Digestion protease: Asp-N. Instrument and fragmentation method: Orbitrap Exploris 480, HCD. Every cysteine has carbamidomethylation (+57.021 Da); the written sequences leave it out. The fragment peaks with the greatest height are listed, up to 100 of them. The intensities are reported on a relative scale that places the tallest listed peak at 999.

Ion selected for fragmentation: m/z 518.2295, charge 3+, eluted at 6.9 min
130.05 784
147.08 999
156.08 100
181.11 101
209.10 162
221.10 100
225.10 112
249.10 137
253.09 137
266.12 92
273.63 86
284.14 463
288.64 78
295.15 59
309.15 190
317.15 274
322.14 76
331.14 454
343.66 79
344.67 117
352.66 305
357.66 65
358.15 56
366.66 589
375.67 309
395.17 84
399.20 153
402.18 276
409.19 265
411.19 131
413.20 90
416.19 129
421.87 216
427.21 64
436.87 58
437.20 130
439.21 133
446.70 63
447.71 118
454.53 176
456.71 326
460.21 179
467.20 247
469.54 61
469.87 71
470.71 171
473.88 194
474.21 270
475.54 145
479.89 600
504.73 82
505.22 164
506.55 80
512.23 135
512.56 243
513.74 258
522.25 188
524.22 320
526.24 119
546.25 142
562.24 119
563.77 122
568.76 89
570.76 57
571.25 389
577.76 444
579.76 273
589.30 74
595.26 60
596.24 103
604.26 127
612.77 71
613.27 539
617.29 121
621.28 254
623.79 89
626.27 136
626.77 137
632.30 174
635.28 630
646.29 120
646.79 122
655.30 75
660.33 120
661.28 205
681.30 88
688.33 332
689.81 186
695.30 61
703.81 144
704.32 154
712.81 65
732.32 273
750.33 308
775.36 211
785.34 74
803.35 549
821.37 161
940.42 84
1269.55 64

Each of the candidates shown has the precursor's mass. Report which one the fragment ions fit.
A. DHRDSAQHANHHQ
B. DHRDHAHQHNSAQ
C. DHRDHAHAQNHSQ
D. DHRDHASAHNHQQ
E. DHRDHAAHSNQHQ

E - DHRDHAAHSNQHQ.

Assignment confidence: almost certain, 99%
Ions assigned: 147.08 y_1 | 284.14 y_2 | 526.24 y_4 | 613.27 y_5 | 750.33 y_6 | 375.67 y_6^2 | 821.37 y_7 | 411.19 y_7^2 | 446.70 y_8^2 | 479.89 y_12^3 | 253.09 b_2 | 409.19 b_3 | 524.22 b_4 | 661.28 b_5 | 331.14 b_5^2 | 732.32 b_6 | 366.66 b_6^2 | 803.35 b_7 | 402.18 b_7^2 | 940.42 b_8 | 470.71 b_8^2 | 571.25 b_10^2 | 1269.55 b_11 | 635.28 b_11^2 | 703.81 b_12^2 | 130.05 y_1-NH3 | 266.12 y_2-H2O | 395.17 y_3-NH3 | 595.26 y_5-H2O | 596.24 y_5-NH3 | 322.14 b_5-H2O^2 | 357.66 b_6-H2O^2 | 358.15 b_6-NH3^2 | 785.34 b_7-H2O | 505.22 b_9-H2O^2 | 562.24 b_10-H2O^2 | 626.27 b_11-H2O^2 | 626.77 b_11-NH3^2 | 695.30 b_12-NH3^2 | 225.10 a_2 | 775.36 a_7 | 512.23 precursor-H2O^3 | 512.56 precursor-NH3^3 | 181.11 internal HA-CO | 209.10 internal HA | 467.20 internal HSNQ | 546.25 internal HRDH